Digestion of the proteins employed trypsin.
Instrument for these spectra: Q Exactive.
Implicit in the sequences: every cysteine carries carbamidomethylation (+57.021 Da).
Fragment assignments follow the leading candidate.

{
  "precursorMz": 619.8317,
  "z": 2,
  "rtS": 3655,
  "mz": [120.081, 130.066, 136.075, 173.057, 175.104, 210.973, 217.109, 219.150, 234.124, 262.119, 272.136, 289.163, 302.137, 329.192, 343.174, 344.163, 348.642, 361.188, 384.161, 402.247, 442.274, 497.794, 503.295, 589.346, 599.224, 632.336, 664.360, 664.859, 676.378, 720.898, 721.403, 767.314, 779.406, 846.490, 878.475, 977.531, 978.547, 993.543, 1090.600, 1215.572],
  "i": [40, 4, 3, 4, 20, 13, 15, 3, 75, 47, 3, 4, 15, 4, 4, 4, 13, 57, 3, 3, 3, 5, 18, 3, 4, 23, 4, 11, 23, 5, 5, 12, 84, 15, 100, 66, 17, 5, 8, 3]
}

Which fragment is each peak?
mz,ion
120.08,imm F
234.12,a2
262.12,b2
272.14,y3-NH3
289.16,y3
343.17,b3-H2O
344.16,b3-NH3
361.19,b3
402.25,y4
503.30,y5
632.34,y6
779.41,y7
878.48,y8

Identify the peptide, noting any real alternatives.
NFVVFETIGGR - 99%

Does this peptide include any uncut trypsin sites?
It has none.